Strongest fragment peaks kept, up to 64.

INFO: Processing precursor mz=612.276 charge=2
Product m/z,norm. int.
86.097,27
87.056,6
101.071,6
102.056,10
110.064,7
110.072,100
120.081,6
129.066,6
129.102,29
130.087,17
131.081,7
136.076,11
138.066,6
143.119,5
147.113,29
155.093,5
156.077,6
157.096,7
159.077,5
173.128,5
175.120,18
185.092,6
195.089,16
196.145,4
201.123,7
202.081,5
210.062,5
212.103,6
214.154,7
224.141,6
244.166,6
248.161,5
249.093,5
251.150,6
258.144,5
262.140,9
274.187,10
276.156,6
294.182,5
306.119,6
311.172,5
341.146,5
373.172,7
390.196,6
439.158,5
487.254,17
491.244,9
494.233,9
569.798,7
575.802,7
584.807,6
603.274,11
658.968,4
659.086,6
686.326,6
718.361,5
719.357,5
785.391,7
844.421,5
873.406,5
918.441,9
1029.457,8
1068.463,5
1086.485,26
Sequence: HGEDVYAYNR
Assignment confidence: 0.99
Monoisotopic mass: 1222.5367 Da
Intensity explained: 38%
Bond coverage: 5 of 9
Protein: Non-structural maintenance of chromosomes element 4 (CELE_F26A1.1, Q19805)
Location: 213-222
Taxon: Caenorhabditis elegans
Precursor neutral mass: 1222.537 Da
Ion assignments: 87.056 immonium N, 102.056 immonium E, 110.072 immonium H, 136.076 immonium Y, 175.120 y1, 195.089 b2, 306.119 b3-H2O, 439.158 b4, 603.274 precursor-H2O++, 686.326 y5, 785.391 y6, 1029.457 y8, 1068.463 y9-H2O, 1086.485 y9

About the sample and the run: The study covers Caenorhabditis elegans and Homo sapiens. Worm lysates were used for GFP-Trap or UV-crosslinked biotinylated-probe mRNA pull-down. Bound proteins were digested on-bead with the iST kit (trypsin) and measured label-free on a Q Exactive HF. Digest: trypsin. The instrument was Q Exactive HF, and the fragmentation method was HCD.